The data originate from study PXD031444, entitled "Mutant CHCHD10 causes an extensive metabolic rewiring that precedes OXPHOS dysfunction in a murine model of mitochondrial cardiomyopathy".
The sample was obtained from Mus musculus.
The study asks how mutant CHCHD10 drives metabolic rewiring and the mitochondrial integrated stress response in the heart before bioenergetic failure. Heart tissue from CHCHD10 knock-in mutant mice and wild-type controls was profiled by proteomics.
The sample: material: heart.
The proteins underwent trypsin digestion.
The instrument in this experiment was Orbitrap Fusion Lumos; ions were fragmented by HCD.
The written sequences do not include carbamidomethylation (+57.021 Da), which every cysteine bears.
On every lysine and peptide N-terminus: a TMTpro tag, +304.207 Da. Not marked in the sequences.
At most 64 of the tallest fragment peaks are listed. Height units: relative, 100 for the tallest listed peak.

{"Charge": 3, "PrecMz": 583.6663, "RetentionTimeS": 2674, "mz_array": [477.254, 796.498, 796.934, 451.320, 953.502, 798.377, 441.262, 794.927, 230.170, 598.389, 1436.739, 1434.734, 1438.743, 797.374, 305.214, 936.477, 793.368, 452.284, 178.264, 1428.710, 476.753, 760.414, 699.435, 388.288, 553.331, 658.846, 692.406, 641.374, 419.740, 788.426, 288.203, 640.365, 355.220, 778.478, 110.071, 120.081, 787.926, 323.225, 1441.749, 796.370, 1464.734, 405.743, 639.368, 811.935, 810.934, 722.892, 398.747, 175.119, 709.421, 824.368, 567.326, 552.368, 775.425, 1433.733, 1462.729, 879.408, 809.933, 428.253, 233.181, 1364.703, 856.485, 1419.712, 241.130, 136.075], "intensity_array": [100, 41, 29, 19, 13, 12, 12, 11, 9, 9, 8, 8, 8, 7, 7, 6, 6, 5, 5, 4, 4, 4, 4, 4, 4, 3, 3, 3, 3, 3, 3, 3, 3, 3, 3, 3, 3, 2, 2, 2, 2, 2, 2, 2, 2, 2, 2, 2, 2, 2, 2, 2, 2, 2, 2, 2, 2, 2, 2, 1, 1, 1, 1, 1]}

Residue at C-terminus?
It is lysine (K).

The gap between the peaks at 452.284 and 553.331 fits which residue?
With a residue mass of 101.048, threonine (T) matches the gap of 101.047.

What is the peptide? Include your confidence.
FTREDPTFK [0.99]

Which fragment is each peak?
451.320 y1 | 598.389 y2 | 699.435 y3 | 398.747 y4^2+ | 452.284 b1 | 553.331 b2 | 355.220 b3^2+ | 419.740 b4^2+ | 953.502 b5 | 477.254 b5^2+ | 778.478 y4-18 | 692.406 b3-17 | 936.477 b5-17 | 120.081 imm(F) | 305.214 tag ion

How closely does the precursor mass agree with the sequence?
Computed m/z 583.6657, giving +0.9 ppm error.

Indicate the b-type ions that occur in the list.
b1, b2, b3, b4 and b5.